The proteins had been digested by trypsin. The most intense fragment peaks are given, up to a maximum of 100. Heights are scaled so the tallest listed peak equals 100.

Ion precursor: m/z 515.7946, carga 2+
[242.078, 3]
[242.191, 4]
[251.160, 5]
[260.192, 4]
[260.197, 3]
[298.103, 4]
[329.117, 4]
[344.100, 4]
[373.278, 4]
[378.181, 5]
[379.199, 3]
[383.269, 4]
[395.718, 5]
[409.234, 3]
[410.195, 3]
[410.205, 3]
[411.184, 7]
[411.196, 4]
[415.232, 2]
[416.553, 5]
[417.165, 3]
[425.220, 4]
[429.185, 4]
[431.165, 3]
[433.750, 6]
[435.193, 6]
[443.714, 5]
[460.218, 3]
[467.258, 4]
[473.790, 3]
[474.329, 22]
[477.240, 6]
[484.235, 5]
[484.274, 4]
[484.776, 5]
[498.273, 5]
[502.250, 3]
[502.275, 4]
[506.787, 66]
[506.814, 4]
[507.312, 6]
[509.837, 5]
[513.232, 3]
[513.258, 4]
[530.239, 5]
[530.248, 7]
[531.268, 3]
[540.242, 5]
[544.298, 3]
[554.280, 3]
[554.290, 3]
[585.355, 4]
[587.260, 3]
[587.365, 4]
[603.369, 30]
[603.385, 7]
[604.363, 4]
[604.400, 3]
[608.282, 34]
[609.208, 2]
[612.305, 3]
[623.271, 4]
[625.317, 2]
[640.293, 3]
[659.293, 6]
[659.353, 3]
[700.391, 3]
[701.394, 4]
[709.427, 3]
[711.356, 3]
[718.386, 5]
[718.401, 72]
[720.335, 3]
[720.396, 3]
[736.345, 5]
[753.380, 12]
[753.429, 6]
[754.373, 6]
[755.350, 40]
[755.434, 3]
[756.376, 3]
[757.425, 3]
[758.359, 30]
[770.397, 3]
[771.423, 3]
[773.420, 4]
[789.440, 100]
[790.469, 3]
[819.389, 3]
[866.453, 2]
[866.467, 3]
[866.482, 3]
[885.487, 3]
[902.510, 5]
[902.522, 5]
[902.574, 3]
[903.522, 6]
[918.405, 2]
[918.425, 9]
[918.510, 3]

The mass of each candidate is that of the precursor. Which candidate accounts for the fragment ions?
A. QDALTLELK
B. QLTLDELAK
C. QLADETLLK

C fits best. Compare the matched b and y ions: 3 for A, 2 for B and 7 for C.

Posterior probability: 0.99
Matched peaks: {"260.197": "y2+", "373.278": "y3+", "410.205": "b4-H2O+", "411.184": "b4-NH3+", "417.165": "internal ADET", "474.329": "y4+", "506.787": "precursor-H2O++", "585.355": "y5-H2O+", "603.369": "y5+", "640.293": "b6-H2O+", "700.391": "y6-H2O+", "718.401": "y6+", "753.380": "b7-H2O+", "754.373": "b7-NH3+", "771.423": "y7-H2O+", "789.440": "y7+", "866.467": "b8-H2O+", "885.487": "y8-NH3+", "902.522": "y8+"}